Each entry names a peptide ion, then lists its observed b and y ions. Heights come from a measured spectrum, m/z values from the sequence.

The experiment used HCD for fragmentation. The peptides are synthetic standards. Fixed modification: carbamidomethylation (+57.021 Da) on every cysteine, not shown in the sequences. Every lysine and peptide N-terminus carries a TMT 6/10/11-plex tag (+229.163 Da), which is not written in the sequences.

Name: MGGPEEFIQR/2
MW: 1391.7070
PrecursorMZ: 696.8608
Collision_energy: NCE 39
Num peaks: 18
175.119 97 y(1)
303.178 18 y(2)
361.211 50 b(1)
416.262 8 y(3)
418.232 26 b(2)
475.254 44 b(3)
563.330 45 y(4)
572.306 3 b(4)
692.373 30 y(5)
701.349 49 b(5)
821.415 2 y(6)
830.392 100 b(6)
918.468 14 y(7)
975.489 14 y(8)
977.460 59 b(7)
1032.511 46 y(9)
1090.544 16 b(8)
1218.603 17 b(9)

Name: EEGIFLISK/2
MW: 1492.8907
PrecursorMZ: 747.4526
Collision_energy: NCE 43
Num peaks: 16
359.213 60 b(1)
376.276 42 y(1)
463.308 81 y(2)
488.255 54 b(2)
545.277 100 b(3)
576.392 38 y(3)
658.361 87 b(4)
689.476 24 y(4)
805.429 92 b(5)
836.544 25 y(5)
918.513 52 b(6)
949.628 4 y(6)
1006.650 7 y(7)
1031.597 14 b(7)
1118.630 5 b(8)
1135.692 6 y(8)

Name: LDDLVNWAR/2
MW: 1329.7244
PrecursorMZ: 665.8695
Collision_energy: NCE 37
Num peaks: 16
175.119 85 y(1)
246.156 10 y(2)
343.254 22 b(1)
432.235 11 y(3)
458.281 44 b(2)
546.278 11 y(4)
573.308 100 b(3)
645.347 11 y(5)
686.392 56 b(4)
758.431 77 y(6)
785.461 41 b(5)
873.458 40 y(7)
899.504 61 b(6)
988.485 24 y(8)
1085.583 9 b(7)
1156.620 14 b(8)

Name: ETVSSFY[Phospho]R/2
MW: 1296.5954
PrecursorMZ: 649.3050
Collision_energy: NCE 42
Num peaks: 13
175.119 100 y(1)
359.213 53 b(1)
418.149 11 y(2)
460.260 48 b(2)
559.329 26 b(3)
565.217 5 y(3)
646.361 26 b(4)
652.249 9 y(4)
733.393 31 b(5)
739.281 15 y(5)
838.349 7 y(6)
880.461 8 b(6)
939.397 12 y(7)

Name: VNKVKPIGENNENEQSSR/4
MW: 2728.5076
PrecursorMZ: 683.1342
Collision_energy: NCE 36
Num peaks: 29
175.119 43 y(1)
262.151 14 y(2)
329.239 29 b(1)
349.183 29 y(3)
400.773 14 b(3)++
419.627 71 b(5)+++
450.308 14 b(4)++
477.242 71 y(4)
489.672 43 b(7)+++
508.680 29 b(8)+++
551.694 57 b(9)+++
589.708 71 b(10)+++
606.284 43 y(5)
627.722 71 b(11)+++
628.937 43 b(5)++
670.737 71 b(12)+++
708.751 43 b(13)+++
720.327 100 y(6)
734.005 14 b(7)++
751.765 29 b(14)+++
827.037 14 b(9)++
849.370 43 y(7)
852.473 57 b(17)+++
884.058 14 b(10)++
963.413 29 y(8)
1077.456 29 y(9)
1201.145 14 y(17)++
1263.520 29 y(11)
1473.656 29 y(13)

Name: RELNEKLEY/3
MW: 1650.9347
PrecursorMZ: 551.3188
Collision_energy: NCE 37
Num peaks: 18
182.081 100 y(1)
193.639 27 b(1)++
258.161 64 b(2)++
314.703 9 b(3)++
371.724 45 b(4)++
386.271 27 b(1)
436.245 100 b(5)++
515.314 18 b(2)
614.874 82 b(6)++
628.398 27 b(3)
671.416 27 b(7)++
735.938 18 b(8)++
742.441 27 b(4)
781.466 45 y(4)
871.484 73 b(5)
910.508 18 y(5)
1024.551 18 y(6)
1137.635 9 y(7)

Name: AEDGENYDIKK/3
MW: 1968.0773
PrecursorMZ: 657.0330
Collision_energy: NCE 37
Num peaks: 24
301.207 15 b(1)
367.270 7 y(2)++
376.276 34 y(1)
423.812 100 y(3)++
430.250 15 b(2)
481.326 7 y(4)++
545.277 57 b(3)
562.858 8 y(5)++
602.298 6 b(4)
619.879 10 y(6)++
712.911 44 y(8)++
731.341 18 b(5)
733.534 9 y(2)
770.425 9 y(9)++
797.412 11 b(10)++
834.946 13 y(10)++
845.384 16 b(6)
846.618 8 y(3)
961.645 8 y(4)
1008.447 5 b(7)
1123.474 49 b(8)
1124.708 2 y(5)
1236.558 7 b(9)
1238.751 1 y(6)